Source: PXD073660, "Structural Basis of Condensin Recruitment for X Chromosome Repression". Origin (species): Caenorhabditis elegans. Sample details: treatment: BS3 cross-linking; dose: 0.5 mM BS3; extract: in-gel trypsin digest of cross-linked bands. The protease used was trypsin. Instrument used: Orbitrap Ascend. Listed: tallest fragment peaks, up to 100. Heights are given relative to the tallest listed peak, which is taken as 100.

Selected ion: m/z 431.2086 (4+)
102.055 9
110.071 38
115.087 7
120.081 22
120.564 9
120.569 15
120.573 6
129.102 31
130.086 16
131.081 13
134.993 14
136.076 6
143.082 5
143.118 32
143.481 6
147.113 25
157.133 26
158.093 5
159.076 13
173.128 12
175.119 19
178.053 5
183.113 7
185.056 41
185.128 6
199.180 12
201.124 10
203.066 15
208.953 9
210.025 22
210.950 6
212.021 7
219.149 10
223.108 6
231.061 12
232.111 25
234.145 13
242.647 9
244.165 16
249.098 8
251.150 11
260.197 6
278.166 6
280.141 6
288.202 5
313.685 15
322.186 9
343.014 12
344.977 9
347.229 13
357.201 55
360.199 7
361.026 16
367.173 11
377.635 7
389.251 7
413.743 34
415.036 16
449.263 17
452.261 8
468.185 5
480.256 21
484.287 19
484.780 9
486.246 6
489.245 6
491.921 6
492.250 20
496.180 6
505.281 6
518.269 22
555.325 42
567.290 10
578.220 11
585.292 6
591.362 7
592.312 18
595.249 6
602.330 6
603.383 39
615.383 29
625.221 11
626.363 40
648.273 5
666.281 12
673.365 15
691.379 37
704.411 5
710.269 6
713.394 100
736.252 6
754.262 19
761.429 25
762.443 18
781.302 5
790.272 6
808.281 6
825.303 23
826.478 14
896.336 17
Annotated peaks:
y1 +K: 147.113
y2 +S: 234.145
y3 +L: 347.229
y4 +H: 484.287
y4²⁺: 242.647
y5 +A: 555.325
y5²⁺: 278.166
y6 +A: 626.363
y6²⁺: 313.685
y7 +S: 713.394
y7²⁺: 357.201
y8 +L: 826.478
y8²⁺: 413.743
y9²⁺ +A: 449.263
y10²⁺ +A: 484.780
b2 +DD: 231.061
b4 +QH: 496.180
b5 +E: 625.221
b6 +E: 754.262
b6²⁺: 377.635
b7 +A: 825.303
b8 +A: 896.336
y1-H2O: 129.102
y1-NH3: 130.086
b6-H2O: 736.252
b7-NH3: 808.281
a2: 203.066
a4: 468.185
int(AAH): 280.141
int(AHL): 322.186
int(SAAH): 367.173
immonium E: 102.055
immonium H: 110.071
Proposed peptide: DDQHEEAALSAAHLSK - firm, 99%
Error: +2.1 ppm; Matched intensity: 44%; Protein's organism: Caenorhabditis elegans; Neutral mass: 1720.805 Da; Order not shown by the fragments: Q3-H4